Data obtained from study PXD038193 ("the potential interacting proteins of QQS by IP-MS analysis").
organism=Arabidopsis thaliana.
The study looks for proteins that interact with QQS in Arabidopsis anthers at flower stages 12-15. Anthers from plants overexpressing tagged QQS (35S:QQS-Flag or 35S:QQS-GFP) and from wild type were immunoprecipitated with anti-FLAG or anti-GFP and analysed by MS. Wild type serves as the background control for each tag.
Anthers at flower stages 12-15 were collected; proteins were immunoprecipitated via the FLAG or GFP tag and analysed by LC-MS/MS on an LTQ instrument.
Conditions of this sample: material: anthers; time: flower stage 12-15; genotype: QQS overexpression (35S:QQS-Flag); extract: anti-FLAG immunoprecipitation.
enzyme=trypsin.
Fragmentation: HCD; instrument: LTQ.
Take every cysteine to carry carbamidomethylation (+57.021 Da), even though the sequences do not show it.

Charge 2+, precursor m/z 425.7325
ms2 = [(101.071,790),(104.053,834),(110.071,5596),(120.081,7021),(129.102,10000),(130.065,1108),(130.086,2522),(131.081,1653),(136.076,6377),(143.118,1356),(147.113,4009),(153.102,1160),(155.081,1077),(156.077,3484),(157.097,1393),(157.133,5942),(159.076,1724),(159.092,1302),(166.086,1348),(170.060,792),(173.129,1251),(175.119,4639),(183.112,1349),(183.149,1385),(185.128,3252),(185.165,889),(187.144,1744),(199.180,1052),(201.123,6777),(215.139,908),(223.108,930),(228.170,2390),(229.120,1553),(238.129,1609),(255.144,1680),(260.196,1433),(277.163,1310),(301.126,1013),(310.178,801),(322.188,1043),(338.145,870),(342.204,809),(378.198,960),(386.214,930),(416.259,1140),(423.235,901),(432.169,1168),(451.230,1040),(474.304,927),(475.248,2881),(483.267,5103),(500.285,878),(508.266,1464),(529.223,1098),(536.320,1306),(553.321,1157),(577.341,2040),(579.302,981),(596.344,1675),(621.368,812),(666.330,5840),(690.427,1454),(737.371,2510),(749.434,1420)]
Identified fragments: 120.081 is imm F, 157.133 is a2, 666.330 is y5, 175.119 is y1, 185.128 is b2, 737.371 is y6, 508.266 is y3, 159.092 is imm W, 579.302 is y4
Peptide: LASAFWR [highly likely]
Calculated mass: 849.4497 Da | Bonds covered: 5 of 6